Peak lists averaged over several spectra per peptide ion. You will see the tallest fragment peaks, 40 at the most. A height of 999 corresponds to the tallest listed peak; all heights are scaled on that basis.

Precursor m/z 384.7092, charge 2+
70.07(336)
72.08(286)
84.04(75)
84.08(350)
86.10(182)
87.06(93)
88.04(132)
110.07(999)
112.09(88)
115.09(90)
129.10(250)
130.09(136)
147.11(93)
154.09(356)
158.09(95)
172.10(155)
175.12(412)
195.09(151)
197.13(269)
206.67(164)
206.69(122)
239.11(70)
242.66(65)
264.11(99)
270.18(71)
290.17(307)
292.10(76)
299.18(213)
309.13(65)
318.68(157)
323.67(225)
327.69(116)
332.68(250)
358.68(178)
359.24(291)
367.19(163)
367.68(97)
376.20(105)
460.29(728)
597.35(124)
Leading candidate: NGHTALR
Estimated confidence: 0.99
PTMs: none
Monoisotopic mass: 767.4038 Da
Intensity explained: 52%
Bond coverage: 5 of 6
Stretches of unproven order: A5-L6
Fragment matches: imm. H at 110.07, y4 at 460.29, y1 at 175.12, y5-H2O++ at 290.17, y3 at 359.24, y5++ at 299.18, imm. L/I at 86.10, y6-H2O++ at 318.68, int GH at 195.09, y5 at 597.35, y6++ at 327.69, parent-NH3++ at 376.20, y1-NH3 at 158.09, a1 at 87.06, imm. R-NH3 at 112.09, b3-NH3 at 292.10, int HT at 239.11, b3 at 309.13

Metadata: The sample was sourced from Escherichia coli. The data were collected using HCD fragmentation.